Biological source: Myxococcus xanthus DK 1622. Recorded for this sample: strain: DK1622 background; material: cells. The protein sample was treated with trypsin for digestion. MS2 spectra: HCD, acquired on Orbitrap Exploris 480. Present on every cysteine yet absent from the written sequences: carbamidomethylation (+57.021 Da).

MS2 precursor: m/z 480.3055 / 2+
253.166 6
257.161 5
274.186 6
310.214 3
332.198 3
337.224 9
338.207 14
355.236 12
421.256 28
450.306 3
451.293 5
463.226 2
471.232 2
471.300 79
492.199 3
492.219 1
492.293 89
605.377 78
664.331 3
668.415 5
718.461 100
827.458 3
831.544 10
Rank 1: QLLLAFVR - 99%
Share of listed intensity explained: 95%
Cleavages seen: 6 of 7
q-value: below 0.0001
Protein match: Dipeptidyl-peptidase (MXAN_2498, Q1D9F6)
Position in protein: 450-457
Measured neutral mass: 958.596 Da
Residues whose order the peaks leave open: V7-R8
Ion assignments: y6 at 718.461; y4 at 492.293; precursor-H2O++ at 471.300; y5 at 605.377; y3 at 421.256; b3-NH3 at 338.207; b3 at 355.236; y7 at 831.544; b3-H2O at 337.224; y2 at 274.186; b4-NH3 at 451.293; y2-NH3 at 257.161; b6-H2O at 668.415; int. LAF at 332.198; b4-H2O at 450.306